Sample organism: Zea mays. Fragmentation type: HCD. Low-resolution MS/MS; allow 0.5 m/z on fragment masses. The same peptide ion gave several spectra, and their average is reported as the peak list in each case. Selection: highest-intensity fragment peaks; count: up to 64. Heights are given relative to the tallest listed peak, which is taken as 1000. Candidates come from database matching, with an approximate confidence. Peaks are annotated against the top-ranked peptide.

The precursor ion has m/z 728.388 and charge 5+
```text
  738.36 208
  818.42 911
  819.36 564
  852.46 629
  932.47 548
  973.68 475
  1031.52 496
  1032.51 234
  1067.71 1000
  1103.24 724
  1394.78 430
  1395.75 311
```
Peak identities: y7 = 818.42, y12 = 1394.78, y17++ = 973.68, y19++ = 1067.71, y20++ = 1103.24, y13-H2O++ = 738.36, b10-H2O = 1031.52, y7 isotope = 819.36, b10-H2O isotope = 1032.51, y12 isotope = 1395.75
Interpretation: LVSFHPVAPTQGAQASTSEVHVHNLVIEQSLVSR (60%) / something unlisted (40%)